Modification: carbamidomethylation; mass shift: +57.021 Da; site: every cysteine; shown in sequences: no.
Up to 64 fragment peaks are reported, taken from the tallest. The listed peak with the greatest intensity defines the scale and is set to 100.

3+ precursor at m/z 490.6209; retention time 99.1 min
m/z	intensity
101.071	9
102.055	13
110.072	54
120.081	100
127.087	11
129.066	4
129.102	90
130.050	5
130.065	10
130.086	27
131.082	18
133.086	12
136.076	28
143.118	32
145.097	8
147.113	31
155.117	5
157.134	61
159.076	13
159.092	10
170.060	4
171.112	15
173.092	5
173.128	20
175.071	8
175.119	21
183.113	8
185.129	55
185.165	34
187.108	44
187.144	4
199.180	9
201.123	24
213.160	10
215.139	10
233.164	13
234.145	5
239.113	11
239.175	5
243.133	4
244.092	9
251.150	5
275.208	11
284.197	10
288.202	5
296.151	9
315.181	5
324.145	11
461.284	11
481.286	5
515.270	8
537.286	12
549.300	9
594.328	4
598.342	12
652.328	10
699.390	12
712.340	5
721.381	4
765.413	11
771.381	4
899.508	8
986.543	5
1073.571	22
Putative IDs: {"LAVLSSSLTHWKK": 0.99}
Modified residues: none
Formula: C68H112N18O18
Calculated monoisotopic mass: 1468.8402 Da
Error: +0.5 ppm
From protein: Ragulator complex protein LAMTOR1 (LAMTOR1, Q6IAA8)
Organism: Homo sapiens
Order not fixed by the main ion series: L1-A2, S7-L8
Explained peaks:
- imm. H, 110.072
- y1-18, 129.102
- y1-17, 130.086
- y1, 147.113
- a2, 157.134
- imm. W, 159.092
- b2, 185.129
- y2, 275.208
- b3, 284.197
- y3, 461.284
- y9(2+), 537.286
- y4, 598.342
- y5, 699.390
- y7, 899.508
- y8, 986.543
- y9, 1073.571

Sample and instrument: The sample was sourced from Homo sapiens. Proteins were subjected to digestion with trypsin. Fragmentation | HCD.